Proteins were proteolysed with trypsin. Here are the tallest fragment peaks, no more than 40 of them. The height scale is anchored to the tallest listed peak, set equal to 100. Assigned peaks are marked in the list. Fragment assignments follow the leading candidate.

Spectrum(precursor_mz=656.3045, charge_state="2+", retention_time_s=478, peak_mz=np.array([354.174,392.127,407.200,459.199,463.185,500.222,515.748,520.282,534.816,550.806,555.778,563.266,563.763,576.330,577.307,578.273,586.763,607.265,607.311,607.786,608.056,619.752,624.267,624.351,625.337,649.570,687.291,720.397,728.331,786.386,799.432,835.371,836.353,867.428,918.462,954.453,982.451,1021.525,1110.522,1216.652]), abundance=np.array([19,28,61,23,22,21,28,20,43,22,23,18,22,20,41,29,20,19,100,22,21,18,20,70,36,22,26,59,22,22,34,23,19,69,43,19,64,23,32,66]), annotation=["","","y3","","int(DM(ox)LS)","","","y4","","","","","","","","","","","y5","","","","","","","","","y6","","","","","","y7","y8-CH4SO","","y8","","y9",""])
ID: SNQDM(ox)LSIMEK
Certainty: secure
Mods: oxidation on M5 | Theoretical neutral mass: 1310.5846 Da | Error: +7.5 ppm | Matched intensity: 36% | Bond coverage: 7 of 10 | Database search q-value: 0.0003 | Measured neutral mass: 1310.594 Da | Residues the ladder does not order: S1-N2, M9-K11